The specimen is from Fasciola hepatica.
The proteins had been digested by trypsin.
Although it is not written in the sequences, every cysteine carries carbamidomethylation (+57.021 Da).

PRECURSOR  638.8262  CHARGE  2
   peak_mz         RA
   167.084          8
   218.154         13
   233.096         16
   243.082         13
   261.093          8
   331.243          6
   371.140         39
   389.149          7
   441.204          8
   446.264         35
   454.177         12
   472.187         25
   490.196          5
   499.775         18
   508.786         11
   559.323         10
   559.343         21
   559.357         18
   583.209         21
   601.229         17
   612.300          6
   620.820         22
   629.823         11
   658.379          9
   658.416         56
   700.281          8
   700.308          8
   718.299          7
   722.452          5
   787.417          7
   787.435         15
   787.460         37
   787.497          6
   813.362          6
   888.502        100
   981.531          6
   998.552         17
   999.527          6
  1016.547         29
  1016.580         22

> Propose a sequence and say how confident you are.
- EMQTEVIDIAK, probability 0.99

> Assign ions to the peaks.
218.154 [y2], 233.096 [a2], 243.082 [b2-H2O], 261.093 [b2], 371.140 [b3-H2O], 389.149 [b3], 446.264 [y4], 472.187 [b4-H2O], 490.196 [b4], 499.775 [y9-H2O++], 508.786 [y9++], 559.343 [y5], 601.229 [b5-H2O], 629.823 [prec-H2O++], 658.416 [y6], 700.308 [b6-H2O], 718.299 [b6], 787.460 [y7], 888.502 [y8], 998.552 [y9-H2O], 999.527 [y9-NH3], 1016.547 [y9]

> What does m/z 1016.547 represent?
mz=1016.547; ion=y9; description=the last 9 residues (QTEVIDIAK), charge 1+

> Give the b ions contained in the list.
b2, b3, b4 and b6.

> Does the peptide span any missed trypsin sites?
There are none.

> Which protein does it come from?
Dynein light chain (D915_000254, A0A2H1CWW1), residues 16 to 26.